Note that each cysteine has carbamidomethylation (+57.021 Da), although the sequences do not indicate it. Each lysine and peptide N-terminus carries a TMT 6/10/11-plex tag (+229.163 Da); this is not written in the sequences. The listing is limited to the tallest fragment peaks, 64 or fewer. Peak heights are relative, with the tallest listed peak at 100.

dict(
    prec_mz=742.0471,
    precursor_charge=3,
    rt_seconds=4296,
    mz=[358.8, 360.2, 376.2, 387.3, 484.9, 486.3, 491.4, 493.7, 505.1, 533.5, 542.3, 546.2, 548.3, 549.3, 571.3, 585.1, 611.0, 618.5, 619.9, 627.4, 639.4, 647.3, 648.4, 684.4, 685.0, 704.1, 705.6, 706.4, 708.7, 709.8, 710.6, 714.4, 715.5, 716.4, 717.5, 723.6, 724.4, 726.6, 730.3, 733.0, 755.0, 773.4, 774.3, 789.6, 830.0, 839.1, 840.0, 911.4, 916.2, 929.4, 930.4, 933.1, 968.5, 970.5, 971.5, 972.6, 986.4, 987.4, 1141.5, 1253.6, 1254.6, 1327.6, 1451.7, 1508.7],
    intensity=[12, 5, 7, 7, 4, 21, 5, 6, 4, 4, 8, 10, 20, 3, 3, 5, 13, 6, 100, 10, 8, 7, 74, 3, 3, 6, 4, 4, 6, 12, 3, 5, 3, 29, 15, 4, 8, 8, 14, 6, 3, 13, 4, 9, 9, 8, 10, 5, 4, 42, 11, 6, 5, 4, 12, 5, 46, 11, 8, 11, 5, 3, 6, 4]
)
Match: none found
Observed mass: 2223.119 Da

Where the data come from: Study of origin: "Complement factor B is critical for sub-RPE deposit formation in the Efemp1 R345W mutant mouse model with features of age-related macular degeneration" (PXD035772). Species: Mus musculus. The peptides come from proteins digested with trypsin. Measured on Orbitrap Fusion Lumos (CID). Fragment m/z values are accurate only to about 0.5.